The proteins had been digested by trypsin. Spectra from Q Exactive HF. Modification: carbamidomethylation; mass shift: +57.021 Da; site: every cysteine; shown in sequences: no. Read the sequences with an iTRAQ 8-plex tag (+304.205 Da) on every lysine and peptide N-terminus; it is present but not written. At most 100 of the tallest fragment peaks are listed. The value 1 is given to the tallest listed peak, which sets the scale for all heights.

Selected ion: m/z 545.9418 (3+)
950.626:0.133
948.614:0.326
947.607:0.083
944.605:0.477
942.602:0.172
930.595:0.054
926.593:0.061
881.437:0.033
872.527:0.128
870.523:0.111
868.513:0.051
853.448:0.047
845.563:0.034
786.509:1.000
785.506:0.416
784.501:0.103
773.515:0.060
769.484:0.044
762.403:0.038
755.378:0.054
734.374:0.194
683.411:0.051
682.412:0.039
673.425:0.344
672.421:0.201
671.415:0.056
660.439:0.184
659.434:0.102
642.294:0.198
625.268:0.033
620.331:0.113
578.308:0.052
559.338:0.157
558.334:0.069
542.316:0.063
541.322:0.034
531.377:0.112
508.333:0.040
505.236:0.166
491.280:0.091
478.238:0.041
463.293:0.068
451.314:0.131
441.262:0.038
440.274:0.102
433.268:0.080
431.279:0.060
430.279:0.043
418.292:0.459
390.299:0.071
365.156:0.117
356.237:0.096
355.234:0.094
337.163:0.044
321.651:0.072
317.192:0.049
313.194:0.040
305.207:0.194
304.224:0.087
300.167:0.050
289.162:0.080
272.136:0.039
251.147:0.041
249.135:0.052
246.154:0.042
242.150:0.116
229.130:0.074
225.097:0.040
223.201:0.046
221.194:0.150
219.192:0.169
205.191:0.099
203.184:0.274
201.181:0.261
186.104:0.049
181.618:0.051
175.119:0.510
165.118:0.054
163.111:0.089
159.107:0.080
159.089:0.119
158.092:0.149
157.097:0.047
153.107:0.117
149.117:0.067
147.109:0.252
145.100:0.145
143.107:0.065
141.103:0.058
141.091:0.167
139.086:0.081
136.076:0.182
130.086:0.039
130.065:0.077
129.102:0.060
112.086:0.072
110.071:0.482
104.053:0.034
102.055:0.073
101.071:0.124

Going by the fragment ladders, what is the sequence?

Neutral mass 1634.804 Da (precursor m/z 545.9418, 3+).

y series (read from the C-terminus; start 19.018, water plus a proton):
y1 175.119: +156.101 = R
y2 289.162: +114.043 = N
y4 505.236: +216.074 = tentatively D + T, or E + S, order unknown
y5 642.294: +137.058 = H
y6 755.378: +113.084 = L/I
Spacing between the final y ion and MH+: 880.43 = a gap, not read here

b series, N-terminal end first, starting from the mass of a proton (1.007):
b2 620.331: +619.324 = tentatively E + W, after taking off the terminal +304.21, order unknown
b3 734.374: +114.043 = N
b4 881.437: +147.063 = F

So far the sequence reads [619.324 Da]NFLH[216.074 Da]NR, with masses in place of the unread parts. Leu and Ile weigh the same, so both are written L.

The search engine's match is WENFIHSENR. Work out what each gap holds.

[+304.2054]-WE weighs 619.327, for the gap of 619.324.
SE weighs 216.075, for the gap of 216.074.
Calculated mass 1634.811 Da; observed 1634.804 Da.

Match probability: 99%
Fragment annotation:
m/z 102.055: imm. E
m/z 110.071: imm. H
m/z 112.086: imm. R-NH3
m/z 158.092: y1-NH3+
m/z 159.089: imm. W
m/z 175.119: y1+
m/z 272.136: y2-NH3+
m/z 289.162: y2+
m/z 321.651: y5++
m/z 463.293: a1+
m/z 505.236: y4+
m/z 620.331: b2+
m/z 625.268: y5-NH3+
m/z 642.294: y5+
m/z 734.374: b3+
m/z 755.378: y6+
m/z 853.448: a4+
m/z 881.437: b4+